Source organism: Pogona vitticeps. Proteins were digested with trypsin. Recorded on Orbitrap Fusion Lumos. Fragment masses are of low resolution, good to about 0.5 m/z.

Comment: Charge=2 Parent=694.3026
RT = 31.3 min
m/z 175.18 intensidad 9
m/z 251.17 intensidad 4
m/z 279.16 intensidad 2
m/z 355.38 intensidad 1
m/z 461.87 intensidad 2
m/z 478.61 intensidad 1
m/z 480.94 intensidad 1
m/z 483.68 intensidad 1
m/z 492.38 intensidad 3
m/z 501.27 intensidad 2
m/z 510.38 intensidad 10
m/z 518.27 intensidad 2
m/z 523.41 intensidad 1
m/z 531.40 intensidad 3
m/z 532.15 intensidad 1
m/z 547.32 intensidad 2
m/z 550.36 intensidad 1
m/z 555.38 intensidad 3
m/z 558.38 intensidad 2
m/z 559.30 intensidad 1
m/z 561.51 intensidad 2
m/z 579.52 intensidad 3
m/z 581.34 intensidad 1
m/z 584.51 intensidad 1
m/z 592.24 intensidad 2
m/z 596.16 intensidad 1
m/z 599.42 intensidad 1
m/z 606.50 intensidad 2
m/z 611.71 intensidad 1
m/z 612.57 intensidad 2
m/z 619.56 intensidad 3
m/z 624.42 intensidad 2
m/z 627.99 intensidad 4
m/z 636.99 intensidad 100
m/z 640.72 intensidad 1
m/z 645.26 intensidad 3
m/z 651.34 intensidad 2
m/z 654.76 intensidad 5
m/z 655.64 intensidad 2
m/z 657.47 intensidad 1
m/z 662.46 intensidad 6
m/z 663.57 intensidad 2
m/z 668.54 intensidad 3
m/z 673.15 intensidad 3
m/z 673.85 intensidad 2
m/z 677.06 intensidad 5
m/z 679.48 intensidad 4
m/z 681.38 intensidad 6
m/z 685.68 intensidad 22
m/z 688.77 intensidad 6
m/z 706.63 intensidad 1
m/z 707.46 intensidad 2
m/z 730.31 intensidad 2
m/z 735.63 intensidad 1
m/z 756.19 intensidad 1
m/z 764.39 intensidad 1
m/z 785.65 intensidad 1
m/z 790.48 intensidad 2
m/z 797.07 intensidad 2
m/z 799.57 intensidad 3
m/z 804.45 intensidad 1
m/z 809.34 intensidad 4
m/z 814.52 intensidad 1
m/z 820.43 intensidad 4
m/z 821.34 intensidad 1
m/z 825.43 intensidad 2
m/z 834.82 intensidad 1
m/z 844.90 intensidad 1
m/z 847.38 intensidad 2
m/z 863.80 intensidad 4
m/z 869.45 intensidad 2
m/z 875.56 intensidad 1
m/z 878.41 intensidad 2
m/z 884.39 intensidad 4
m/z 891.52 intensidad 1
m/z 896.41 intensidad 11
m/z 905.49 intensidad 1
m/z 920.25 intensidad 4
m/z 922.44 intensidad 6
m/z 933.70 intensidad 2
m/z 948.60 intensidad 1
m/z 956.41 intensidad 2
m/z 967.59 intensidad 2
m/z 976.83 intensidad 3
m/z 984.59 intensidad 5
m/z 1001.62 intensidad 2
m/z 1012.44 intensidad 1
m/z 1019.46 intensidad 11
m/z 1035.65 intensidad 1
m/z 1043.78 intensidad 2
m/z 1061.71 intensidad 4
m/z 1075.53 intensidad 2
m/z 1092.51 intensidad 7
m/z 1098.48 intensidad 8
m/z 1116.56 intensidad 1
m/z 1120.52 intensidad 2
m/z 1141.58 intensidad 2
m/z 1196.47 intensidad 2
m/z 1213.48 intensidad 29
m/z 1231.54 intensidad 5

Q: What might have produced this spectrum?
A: DYGRSQGGYNDR (confidence 99%)

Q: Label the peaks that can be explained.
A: 175.18 = y1; 681.38 = y6; 809.34 = y7; 896.41 = y8; 555.38 = y10++; 636.99 = y11++; 492.38 = b4; 707.46 = b6; 984.59 = b9; 1098.48 = b10; 1213.48 = b11; 1092.51 = y10-NH3; 251.17 = a2; 685.68 = parent-H2O++